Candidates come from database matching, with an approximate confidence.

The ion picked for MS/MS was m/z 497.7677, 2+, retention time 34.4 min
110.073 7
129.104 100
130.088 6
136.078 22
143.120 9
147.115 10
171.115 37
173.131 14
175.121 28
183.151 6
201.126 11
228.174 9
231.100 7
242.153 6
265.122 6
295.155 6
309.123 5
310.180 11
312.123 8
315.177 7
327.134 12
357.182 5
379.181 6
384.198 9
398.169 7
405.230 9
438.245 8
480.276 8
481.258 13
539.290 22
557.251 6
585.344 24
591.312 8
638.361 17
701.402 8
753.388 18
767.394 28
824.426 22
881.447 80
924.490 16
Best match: IGADVTQYK (90%)
Mods: none
Chemical formula: C44H71N11O15
Precursor mass error: +7.8 ppm
Explained intensity: 62%
Bonds covered: 8 of 8
Species: Leuconostoc gelidum
Peak assignments:
147.115  y1
310.180  y2
438.245  y3
539.290  y4
638.361  y5
753.388  y6
824.426  y7
881.447  y8
171.115  b2
242.153  b3
357.182  b4
129.104  y1-H2O
130.088  y1-NH3
143.120  a2
173.131  internal-VT-CO
201.126  internal-VT
136.078  imm. Y

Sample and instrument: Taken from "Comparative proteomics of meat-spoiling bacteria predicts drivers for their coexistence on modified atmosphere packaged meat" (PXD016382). Sample details: material: bacterial cells; medium: meat simulation medium; time: exponential growth phase. Protease used: trypsin. How were the spectra acquired? On Q Exactive HF-X, using HCD.